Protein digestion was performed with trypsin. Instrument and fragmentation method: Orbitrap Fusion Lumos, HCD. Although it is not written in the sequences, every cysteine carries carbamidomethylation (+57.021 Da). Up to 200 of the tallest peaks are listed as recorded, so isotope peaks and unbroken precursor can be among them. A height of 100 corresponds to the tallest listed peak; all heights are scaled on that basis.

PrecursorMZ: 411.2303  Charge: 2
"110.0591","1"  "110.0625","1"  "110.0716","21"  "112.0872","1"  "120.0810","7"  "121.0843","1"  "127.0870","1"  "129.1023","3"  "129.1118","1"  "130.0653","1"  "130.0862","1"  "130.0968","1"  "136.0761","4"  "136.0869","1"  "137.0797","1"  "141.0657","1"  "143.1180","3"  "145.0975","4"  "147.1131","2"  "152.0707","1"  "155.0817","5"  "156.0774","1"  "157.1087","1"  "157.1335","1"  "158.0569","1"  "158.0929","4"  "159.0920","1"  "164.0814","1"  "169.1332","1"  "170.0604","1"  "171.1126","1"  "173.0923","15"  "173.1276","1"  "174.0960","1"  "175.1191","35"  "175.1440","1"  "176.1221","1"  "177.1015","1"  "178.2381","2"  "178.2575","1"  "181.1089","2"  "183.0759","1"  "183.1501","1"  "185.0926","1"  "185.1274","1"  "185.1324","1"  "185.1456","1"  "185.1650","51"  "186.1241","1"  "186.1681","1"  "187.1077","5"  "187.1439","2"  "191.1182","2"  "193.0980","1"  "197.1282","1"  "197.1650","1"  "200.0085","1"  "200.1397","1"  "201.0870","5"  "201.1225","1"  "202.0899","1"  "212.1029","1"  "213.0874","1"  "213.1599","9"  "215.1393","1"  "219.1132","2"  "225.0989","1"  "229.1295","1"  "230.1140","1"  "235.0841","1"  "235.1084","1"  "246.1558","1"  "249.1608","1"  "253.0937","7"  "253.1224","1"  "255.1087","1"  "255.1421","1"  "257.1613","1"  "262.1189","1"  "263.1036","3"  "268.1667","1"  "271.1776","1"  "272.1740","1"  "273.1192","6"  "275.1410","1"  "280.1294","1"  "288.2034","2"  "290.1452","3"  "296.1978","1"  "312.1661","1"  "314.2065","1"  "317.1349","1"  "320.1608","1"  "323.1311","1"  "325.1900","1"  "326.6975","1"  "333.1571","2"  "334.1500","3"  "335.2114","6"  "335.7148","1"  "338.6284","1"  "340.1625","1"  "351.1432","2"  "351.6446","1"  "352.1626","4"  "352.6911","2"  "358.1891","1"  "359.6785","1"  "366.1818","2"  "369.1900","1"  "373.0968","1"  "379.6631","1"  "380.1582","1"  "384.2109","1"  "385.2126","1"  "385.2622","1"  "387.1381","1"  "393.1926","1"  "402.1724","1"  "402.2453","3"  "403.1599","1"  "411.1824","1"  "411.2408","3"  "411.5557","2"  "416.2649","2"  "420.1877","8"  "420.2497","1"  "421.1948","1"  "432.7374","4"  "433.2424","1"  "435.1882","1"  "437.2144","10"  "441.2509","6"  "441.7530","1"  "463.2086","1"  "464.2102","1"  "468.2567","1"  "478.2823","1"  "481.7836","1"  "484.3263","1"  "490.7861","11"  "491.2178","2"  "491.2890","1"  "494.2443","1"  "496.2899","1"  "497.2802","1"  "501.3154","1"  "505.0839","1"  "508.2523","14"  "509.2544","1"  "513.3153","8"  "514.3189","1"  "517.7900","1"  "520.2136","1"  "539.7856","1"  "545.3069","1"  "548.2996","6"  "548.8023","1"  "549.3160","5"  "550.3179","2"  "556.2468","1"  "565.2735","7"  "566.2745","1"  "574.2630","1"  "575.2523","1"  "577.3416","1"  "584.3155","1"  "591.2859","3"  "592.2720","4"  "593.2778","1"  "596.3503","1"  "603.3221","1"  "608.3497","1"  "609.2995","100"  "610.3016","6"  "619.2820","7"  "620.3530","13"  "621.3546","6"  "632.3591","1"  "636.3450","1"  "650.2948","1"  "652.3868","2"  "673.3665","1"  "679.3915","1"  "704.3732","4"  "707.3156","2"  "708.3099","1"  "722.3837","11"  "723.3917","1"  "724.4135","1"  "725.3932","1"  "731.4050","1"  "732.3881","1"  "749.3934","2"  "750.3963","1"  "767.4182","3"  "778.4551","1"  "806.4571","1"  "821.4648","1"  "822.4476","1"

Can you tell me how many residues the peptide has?
The peptide has 7 residues.

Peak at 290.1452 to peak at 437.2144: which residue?
The distance between the peaks is 147.0692, which fits the residue mass of phenylalanine (F), 147.0684.

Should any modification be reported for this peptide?
The answer is no.

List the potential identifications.
VITAFDR (99%)

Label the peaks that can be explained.
ion	m/z
Imm-R-17	112.0872
Imm-F	120.0810
Imm-F isotope	121.0843
Imm-R	129.1118
int. TA-28	145.0975
int. TA-18	155.0817
y(1)-18	157.1087
y(1)-17	158.0929
int. TA	173.0923
int. TA isotope	174.0960
y(1)	175.1191
y(1) isotope	176.1221
a(2)	185.1650
a(2) isotope	186.1681
int. IT-28	187.1439
int. AF-28	191.1182
int. IT-18	197.1282
b(2)	213.1599
int. IT	215.1393
int. AF	219.1132
int. FD-28	235.1084
int. FD	263.1036
y(2)-17	273.1192
y(2)	290.1452
b(3)-18	296.1978
b(3)	314.2065
int. TAF	320.1608
y(6)-18^2+	352.6911
y(3)-17	420.1877
y(3)-17 isotope	421.1948
int. ITAF	433.2424
int. TAFD	435.1882
y(3)	437.2144
y(4)	508.2523
y(4) isotope	509.2544
y(5)-18	591.2859
y(5)-17	592.2720
y(5)-17 isotope	593.2778
y(5)	609.2995
y(5) isotope	610.3016
y(6)-18	704.3732
y(6)	722.3837
y(6) isotope	723.3917
Apparently also in the isolation window: AEAFNLR (2+), giving b(2) 201.0870, y(2) 288.2034, y(3) 402.2453, y(4) 549.3160, y(5) 620.3530, y(6) 749.3934